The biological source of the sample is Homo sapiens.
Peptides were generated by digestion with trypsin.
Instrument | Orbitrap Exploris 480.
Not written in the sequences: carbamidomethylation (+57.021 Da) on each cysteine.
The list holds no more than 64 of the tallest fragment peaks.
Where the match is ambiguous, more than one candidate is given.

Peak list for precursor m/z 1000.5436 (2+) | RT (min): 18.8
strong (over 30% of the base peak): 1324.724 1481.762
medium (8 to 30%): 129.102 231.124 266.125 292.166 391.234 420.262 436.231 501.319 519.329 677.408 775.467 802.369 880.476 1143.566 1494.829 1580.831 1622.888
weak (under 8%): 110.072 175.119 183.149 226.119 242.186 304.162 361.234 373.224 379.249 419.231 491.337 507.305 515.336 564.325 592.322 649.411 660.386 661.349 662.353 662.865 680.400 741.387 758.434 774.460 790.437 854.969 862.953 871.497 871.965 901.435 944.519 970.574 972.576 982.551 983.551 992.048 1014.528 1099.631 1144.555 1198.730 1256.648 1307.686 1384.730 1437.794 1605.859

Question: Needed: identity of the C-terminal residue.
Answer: Arginine, R.

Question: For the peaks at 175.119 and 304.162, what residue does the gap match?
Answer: Difference 129.043, in line with glutamate (E) (residue mass 129.043).

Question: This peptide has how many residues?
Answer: The peptide is 17 residues long.

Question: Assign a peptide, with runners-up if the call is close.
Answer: KYKVPQLEIVPNSAEER (high)

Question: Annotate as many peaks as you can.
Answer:
175.119: y1
304.162: y2
802.369: y7
901.435: y8
1014.528: y9
1143.566: y10
1256.648: y11
1481.762: y13
741.387: y13²⁺
1580.831: y14
854.969: y15²⁺
292.166: b2
420.262: b3
519.329: b4
1198.730: b10
501.319: b4-H2O
491.337: a4
226.119: int PQ
391.234: int YKV
680.400: int PQLEIV